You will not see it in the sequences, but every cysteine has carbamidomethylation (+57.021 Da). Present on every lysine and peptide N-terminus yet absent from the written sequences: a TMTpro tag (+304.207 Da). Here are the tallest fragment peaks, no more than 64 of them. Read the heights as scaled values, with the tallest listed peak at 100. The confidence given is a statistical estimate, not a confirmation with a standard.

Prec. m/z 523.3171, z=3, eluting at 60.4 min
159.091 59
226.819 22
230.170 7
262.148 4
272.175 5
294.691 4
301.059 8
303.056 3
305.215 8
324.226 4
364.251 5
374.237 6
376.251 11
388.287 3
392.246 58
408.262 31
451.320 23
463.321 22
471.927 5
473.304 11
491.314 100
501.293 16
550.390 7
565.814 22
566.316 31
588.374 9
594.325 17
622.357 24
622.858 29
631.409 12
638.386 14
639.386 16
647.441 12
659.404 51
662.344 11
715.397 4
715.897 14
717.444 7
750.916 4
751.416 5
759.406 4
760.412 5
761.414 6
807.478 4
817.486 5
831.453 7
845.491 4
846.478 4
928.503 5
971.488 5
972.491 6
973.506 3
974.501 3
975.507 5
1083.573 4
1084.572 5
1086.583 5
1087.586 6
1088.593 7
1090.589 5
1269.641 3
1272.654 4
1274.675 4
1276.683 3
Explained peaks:
y1: 451.320
b3: 594.325
y3: 647.441
b1: 376.251
intact tag: 305.215
y2: 550.390
y3++: 324.226
ID: AM[+15.9949]AVIDPVK, 90%
PTMs: oxidation on M2 | Molecular formula: C58[13C]14H124N12[15N]4O19S | Mass error: -0.4 ppm | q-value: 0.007 | Residues the ladder does not order: M2-A3, V4-D6

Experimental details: enzyme=trypsin. The peptides were measured on Orbitrap Fusion Lumos.